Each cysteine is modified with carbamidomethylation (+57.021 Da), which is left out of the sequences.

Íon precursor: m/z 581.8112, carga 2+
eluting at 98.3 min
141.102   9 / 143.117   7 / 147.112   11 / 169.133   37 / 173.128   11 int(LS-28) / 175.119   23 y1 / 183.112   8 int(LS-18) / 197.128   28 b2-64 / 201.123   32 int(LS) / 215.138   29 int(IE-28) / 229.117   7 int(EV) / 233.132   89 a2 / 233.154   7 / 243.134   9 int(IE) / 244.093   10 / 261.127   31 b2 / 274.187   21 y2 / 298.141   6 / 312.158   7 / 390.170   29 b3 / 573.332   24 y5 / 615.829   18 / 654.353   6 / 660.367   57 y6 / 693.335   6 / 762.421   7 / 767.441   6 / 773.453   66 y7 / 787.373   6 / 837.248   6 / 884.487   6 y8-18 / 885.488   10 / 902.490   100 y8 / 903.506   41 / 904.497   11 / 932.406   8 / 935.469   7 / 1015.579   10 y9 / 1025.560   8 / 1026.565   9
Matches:
1. M[Oxidation]IELSGLEVR	secure
Mods: oxidation on M1 | Elemental formula: C49H87N13O17S | Monoisotopic mass: 1161.6064 Da | Explained intensity: 70% | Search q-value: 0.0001 | Measured neutral mass: 1161.608 Da

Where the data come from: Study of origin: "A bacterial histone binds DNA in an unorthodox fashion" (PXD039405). Recorded for this sample: organism: Bdellovibrio bacteriovorus; material: cells; extract: whole cell extract; method: Q Exactive, HCD, 120 min gradient. Enzymatic digestion was performed using trypsin. Peptide fragmentation: HCD.